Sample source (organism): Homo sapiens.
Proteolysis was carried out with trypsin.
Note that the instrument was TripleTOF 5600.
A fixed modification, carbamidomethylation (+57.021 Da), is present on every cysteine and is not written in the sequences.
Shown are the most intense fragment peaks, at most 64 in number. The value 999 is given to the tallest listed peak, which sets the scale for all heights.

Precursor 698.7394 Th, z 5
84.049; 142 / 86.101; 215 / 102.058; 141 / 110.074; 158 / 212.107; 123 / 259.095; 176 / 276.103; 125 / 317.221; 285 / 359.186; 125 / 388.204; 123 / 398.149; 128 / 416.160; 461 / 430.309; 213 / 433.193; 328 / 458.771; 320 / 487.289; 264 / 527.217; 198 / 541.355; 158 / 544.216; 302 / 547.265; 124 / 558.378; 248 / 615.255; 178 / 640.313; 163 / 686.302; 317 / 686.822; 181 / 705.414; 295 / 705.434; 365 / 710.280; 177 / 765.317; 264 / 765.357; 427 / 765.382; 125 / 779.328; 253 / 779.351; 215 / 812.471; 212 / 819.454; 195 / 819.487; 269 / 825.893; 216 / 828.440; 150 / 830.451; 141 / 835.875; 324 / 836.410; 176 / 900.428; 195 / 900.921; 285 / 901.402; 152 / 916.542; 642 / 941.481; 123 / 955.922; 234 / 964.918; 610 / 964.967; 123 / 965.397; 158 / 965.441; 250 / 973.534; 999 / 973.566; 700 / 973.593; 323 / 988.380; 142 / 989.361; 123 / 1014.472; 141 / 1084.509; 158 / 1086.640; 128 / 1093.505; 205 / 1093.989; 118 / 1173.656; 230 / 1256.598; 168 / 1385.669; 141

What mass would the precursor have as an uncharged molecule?
3488.661 Da. Working: subtract the proton mass 1.00728 from the m/z, then multiply by 5.

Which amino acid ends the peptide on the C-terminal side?
Residue: lysine (K).

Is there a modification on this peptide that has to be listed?
Nope.

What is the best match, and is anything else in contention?
#1 YDHQAEEDLRNWIEEVTGMSIGPNFQLGLK [confident]

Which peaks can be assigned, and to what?
317.22 is y3 +GLK; 430.31 is y4 +L; 705.43 is y6 +FQ; 819.49 is y7 +N; 916.54 is y8 +P; 458.77 is y8 2+; 973.53 is y9 +G; 487.29 is y9 2+; 1086.64 is y10 +I; 1173.66 is y11 +S; 416.16 is b3 +YDH; 544.22 is b4 +Q; 615.26 is b5 +A; 988.38 is b8 +EED; 686.30 is b11 2+ +LRN; 779.33 is b12 2+ +W; 835.88 is b13 2+ +I; 900.43 is b14 2+ +E; 964.92 is b15 2+ +E; 1014.47 is b16 2+ +V; 1093.51 is b18 2+ +TG; 398.15 is b3-H2O; 955.92 is b15-H2O 2+; 1084.51 is b18-H2O 2+; 212.11 is internal-PN; 259.10 is internal-EE; 276.10 is internal-GMS; 110.07 is imm. H

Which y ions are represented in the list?
y3, y4, y6, y7, y8, y9, y10 and y11.

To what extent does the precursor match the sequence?
Theory gives m/z 698.7407; the error is then -1.8 ppm.